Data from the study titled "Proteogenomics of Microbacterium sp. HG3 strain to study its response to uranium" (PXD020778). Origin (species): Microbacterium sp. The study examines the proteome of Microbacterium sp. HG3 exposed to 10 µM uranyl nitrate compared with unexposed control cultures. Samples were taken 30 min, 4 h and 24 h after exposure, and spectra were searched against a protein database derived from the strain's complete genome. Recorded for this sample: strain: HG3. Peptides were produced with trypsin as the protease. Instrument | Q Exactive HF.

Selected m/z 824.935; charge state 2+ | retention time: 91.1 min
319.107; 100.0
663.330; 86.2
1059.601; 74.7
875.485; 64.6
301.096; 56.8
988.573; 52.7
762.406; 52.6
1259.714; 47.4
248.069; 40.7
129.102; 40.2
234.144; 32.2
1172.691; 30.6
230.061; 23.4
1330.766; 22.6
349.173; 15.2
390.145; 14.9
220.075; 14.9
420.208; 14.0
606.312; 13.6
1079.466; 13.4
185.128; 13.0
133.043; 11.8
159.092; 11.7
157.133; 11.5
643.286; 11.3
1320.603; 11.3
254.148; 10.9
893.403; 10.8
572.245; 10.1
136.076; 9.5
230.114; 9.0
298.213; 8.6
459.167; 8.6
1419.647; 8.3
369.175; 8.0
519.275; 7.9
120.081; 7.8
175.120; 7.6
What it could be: {"C(+57.02)SAASLAILVGSVADSK": "99%"}
Modified residues: carbamidomethylation on C1 | Bonds covered: 14 of 16 | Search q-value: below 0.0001 | Measured neutral mass: 1647.855 Da
Explained peaks:
129.102  y1-H2O
133.043  a1
157.133  int LA-CO
185.128  int LA
220.075  a2
230.061  b2-H2O
230.114  int SAA
234.144  y2
248.069  b2
298.213  int LAI
301.096  b3-H2O
319.107  b3
349.173  y3
390.145  b4
420.208  y4
459.167  b5-H2O
519.275  y5
572.245  b6-H2O
606.312  y6
643.286  b7-H2O
663.330  y7
762.406  y8
875.485  y9
988.573  y10
1059.601  y11
1172.691  y12
1259.714  y13
1330.766  y14